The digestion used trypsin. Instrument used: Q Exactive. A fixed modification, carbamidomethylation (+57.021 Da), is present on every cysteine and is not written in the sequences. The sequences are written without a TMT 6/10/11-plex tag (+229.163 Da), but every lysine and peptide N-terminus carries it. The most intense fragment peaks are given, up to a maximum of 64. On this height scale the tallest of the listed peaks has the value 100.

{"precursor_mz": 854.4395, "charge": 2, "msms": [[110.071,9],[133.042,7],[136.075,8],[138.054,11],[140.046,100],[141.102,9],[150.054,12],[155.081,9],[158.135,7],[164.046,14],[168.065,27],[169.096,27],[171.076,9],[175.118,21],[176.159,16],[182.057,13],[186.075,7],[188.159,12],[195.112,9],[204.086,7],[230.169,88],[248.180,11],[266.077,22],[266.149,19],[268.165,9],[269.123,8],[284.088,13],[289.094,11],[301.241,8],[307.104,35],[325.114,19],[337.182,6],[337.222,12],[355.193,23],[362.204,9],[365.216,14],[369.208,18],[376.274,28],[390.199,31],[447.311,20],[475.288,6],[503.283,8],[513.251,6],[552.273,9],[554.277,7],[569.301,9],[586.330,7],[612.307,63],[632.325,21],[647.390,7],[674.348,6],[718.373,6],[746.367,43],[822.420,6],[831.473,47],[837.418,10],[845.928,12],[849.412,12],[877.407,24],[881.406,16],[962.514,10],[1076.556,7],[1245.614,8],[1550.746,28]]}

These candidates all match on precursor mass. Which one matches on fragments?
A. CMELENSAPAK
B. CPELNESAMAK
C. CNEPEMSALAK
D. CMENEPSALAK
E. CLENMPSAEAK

Answer E: CLENMPSAEAK.

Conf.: very strong
Assignments: 133.04 -> imm C(cam); 230.17 -> cleaved tag; 362.20 -> a1; 376.27 -> y1; 390.20 -> b1; 447.31 -> y2; 475.29 -> a2; 503.28 -> b2; 632.33 -> b3; 647.39 -> y4; 718.37 -> a4; 746.37 -> b4; 831.47 -> y6; 845.93 -> parent-17(2+); 849.41 -> a5; 877.41 -> b5; 962.51 -> y7; 1076.56 -> y8